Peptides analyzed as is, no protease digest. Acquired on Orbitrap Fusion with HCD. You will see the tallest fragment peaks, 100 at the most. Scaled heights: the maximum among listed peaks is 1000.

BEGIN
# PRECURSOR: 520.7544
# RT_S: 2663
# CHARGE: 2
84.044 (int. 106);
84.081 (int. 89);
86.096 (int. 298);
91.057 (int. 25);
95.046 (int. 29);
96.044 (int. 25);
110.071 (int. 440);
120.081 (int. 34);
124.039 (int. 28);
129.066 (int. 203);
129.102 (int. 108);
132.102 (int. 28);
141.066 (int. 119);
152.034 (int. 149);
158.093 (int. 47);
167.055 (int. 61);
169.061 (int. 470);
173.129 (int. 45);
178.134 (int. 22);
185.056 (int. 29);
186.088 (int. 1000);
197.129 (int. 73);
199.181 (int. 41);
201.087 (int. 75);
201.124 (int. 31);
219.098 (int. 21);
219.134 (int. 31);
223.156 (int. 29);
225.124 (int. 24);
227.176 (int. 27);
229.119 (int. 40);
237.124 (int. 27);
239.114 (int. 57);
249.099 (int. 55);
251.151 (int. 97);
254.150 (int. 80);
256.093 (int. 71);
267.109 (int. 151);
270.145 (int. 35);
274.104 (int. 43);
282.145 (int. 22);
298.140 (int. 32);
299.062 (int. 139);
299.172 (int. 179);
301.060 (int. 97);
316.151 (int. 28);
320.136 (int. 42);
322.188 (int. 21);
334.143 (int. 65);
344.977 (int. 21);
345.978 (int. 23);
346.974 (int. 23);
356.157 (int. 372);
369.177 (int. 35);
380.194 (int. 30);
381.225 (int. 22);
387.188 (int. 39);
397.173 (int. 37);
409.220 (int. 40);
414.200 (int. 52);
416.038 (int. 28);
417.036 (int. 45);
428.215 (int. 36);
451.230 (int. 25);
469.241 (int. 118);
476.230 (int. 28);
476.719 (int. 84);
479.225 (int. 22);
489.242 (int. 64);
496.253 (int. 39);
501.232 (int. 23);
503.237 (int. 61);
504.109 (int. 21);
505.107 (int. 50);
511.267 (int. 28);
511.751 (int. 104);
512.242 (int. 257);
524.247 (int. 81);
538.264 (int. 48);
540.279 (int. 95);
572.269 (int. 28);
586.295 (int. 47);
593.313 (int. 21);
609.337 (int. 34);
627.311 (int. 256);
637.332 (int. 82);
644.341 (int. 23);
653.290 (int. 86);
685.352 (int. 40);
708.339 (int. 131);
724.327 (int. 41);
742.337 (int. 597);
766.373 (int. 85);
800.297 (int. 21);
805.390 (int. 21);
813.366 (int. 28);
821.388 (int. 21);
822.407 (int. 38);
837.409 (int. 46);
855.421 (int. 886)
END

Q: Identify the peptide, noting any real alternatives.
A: GQLDSALHEA - 0.99

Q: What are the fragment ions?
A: 84.044 [imm(E-H2O)]; 86.096 [imm(L/I)]; 110.071 [imm(H)]; 158.093 [a2]; 169.061 [b2-NH3]; 186.088 [b2]; 201.087 [y2-H2O]; 201.124 [internal LD-CO]; 219.098 [y2]; 223.156 [internal LH-CO]; 229.119 [internal LD]; 239.114 [internal HE-CO]; 249.099 [internal HE-H2O]; 251.151 [internal LH]; 256.093 [internal DSA-H2O]; 267.109 [internal HE]; 274.104 [internal DSA]; 282.145 [b3-NH3]; 298.140 [internal LDS-H2O]; 299.172 [b3]; 316.151 [internal LDS]; 322.188 [internal ALH]; 356.157 [y3]; 380.194 [internal LHE]; 387.188 [internal LDSA]; 397.173 [b4-NH3]; 409.220 [internal SALH]; 414.200 [b4]; 428.215 [y8++]; 451.230 [y4-H2O]; 469.241 [y4]; 476.230 [b9++]; 501.232 [b5]; 511.751 [prec-H2O++]; 512.242 [prec-NH3++]; 540.279 [y5]; 572.269 [b6]; 627.311 [y6]; 685.352 [b7]; 724.327 [y7-H2O]; 742.337 [y7]; 805.390 [b8-NH3]; 822.407 [b8]; 837.409 [y8-H2O]; 855.421 [y8]

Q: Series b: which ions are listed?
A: b2, b3, b4, b5, b6, b7, b8 and b9.

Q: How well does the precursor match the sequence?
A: Against the calculated m/z of 520.7540, the error is +0.8 ppm.